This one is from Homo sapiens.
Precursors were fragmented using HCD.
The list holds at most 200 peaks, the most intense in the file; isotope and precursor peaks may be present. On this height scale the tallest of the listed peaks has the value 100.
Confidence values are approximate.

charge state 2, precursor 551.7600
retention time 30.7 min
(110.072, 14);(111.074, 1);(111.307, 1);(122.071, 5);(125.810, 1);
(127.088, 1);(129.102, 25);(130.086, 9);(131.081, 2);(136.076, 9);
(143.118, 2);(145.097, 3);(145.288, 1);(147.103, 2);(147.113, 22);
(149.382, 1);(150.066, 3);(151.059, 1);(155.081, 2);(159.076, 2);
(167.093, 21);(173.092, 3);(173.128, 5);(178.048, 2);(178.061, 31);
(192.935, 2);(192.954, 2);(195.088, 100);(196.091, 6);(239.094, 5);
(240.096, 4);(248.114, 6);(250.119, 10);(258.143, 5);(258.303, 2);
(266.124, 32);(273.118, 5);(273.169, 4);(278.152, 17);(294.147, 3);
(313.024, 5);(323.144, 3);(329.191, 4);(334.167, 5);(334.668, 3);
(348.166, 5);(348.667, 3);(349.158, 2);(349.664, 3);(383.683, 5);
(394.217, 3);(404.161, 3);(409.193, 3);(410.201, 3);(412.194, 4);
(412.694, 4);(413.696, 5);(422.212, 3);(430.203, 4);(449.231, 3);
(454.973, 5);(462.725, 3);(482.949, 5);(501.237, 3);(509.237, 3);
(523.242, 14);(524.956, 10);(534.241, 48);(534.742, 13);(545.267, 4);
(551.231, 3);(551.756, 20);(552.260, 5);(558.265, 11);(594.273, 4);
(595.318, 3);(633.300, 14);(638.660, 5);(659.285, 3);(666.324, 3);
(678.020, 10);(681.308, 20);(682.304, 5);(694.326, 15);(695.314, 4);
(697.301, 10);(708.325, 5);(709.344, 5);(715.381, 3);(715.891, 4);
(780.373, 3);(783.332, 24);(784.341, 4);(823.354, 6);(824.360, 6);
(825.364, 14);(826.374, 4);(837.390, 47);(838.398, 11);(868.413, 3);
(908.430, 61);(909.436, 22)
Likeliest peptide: GHAGVSANMMK, 0.99
Mods: none | Monoisotopic mass: 1101.5059 Da | Precursor mass error: -0.4 ppm | Explained intensity: 57% | Cleavages seen: 9 of 10 | Protein's organism: Homo sapiens
Fragment ions: 147.113: y1 +K, 278.152: y2 +M, 409.193: y3 +M, 523.242: y4 +N, 594.273: y5 +A, 681.308: y6 +S, 780.373: y7 +V, 837.390: y8 +G, 908.430: y9 +A, 195.088: b2 +GH, 266.124: b3 +A, 323.144: b4 +G, 422.212: b5 +V, 694.326: b8 +SAN, 825.364: b9 +M, 129.102: y1-H2O, 130.086: y1-NH3, 248.114: b3-H2O, 167.093: a2, 394.217: a5, 551.756: parent(2+), 131.081: int. SA-CO, 159.076: int. SA, 258.143: int. VSA, 273.118: int. SAN, 404.161: int. SANM, 110.072: immonium H, 111.074: immonium H isotope, 196.091: b2 isotope, 552.260: parent(2+) isotope, 826.374: b9 isotope, 838.398: y8 isotope, 909.436: y9 isotope